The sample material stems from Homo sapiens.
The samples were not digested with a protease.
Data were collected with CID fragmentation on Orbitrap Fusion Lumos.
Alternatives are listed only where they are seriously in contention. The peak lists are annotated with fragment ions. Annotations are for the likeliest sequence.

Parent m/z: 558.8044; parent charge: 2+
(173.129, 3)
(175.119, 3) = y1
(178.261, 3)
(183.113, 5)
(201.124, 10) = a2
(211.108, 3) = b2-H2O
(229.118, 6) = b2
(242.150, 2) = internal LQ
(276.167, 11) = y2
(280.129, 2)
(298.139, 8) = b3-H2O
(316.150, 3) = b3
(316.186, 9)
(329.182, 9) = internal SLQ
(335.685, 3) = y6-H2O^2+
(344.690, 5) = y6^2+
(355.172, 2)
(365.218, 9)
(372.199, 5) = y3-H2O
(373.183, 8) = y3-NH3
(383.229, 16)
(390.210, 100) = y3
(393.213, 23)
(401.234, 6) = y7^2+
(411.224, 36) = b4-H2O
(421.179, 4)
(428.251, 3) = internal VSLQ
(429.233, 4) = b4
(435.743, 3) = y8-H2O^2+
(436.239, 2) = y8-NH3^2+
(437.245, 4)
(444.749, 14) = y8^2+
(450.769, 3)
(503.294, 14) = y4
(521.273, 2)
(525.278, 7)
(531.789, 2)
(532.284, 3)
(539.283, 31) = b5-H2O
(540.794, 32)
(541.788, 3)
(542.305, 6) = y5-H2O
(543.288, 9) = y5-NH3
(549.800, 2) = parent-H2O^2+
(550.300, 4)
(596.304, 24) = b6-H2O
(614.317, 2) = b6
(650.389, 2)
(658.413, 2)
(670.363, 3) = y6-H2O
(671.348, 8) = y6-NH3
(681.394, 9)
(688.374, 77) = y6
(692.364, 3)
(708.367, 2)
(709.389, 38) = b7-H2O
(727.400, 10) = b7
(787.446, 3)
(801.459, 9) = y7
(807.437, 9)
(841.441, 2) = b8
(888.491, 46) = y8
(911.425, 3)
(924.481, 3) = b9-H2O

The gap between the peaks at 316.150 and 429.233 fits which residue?
The gap amounts to 113.083; the matching residue is leucine or isoleucine (L/I) at residue mass 113.084.

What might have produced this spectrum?
EVSLQGINTR [99%]